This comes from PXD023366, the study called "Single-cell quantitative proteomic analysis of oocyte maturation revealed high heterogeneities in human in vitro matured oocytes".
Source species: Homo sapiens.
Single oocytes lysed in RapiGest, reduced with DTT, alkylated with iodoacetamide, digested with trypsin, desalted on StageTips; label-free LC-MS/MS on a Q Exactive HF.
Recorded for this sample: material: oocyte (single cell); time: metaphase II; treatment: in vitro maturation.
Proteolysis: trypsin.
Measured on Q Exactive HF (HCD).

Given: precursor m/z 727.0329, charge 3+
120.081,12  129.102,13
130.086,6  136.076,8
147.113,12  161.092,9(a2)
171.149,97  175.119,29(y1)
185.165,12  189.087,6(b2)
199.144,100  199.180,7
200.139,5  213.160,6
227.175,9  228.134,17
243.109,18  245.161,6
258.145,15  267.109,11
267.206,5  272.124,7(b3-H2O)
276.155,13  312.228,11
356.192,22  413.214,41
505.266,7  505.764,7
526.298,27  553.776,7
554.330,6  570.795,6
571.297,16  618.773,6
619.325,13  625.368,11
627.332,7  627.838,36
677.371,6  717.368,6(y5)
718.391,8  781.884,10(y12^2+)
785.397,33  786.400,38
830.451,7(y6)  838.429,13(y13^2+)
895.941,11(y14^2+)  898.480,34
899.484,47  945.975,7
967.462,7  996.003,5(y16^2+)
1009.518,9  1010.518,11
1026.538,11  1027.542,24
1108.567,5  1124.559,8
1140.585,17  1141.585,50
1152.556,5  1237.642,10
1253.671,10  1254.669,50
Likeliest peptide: TSTVDLPIENQLLWQIDR with a potassium ion in place of a proton (+37.956 Da) (unlocalised) - 40%
Observed mass: 2178.077 Da